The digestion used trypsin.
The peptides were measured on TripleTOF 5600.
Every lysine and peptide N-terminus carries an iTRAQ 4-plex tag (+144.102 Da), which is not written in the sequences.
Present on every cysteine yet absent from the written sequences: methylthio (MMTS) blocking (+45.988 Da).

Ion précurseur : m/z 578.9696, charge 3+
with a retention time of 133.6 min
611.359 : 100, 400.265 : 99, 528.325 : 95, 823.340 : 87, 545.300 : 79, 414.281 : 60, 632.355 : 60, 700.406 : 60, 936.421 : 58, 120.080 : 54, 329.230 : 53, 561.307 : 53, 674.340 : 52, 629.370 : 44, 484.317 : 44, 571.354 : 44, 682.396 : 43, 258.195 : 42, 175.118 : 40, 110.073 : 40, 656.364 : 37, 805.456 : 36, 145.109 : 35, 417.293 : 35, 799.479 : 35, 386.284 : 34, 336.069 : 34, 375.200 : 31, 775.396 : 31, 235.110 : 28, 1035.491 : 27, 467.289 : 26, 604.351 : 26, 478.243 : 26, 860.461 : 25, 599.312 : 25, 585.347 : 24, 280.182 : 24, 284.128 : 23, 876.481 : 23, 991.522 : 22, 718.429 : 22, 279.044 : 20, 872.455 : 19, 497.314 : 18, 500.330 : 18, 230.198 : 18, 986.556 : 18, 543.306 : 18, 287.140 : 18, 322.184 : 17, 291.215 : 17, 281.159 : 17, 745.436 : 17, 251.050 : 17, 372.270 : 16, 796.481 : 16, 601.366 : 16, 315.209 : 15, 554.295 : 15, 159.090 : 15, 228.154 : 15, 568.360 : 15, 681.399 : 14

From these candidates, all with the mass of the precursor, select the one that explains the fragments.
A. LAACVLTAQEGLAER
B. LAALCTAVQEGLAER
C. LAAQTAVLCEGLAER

Selected: C, LAAQTAVLCEGLAER. The counts of b and y ions that match are 7 for A, 7 for B and 14 for C.

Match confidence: 99%
Matched peaks:
145.109: whole tag
175.118: y1+
230.198: a1+
251.050: int CE-CO
258.195: b1+
279.044: int CE
329.230: b2+
336.069: int CEG
372.270: a3+
375.200: y3+
400.265: b3+
500.330: a4+
528.325: b4+
545.300: y5+
611.359: b5-H2O+
629.370: b5+
674.340: y6+
682.396: b6-H2O+
700.406: b6+
799.479: b7+
823.340: y7+
936.421: y8+
1035.491: y9+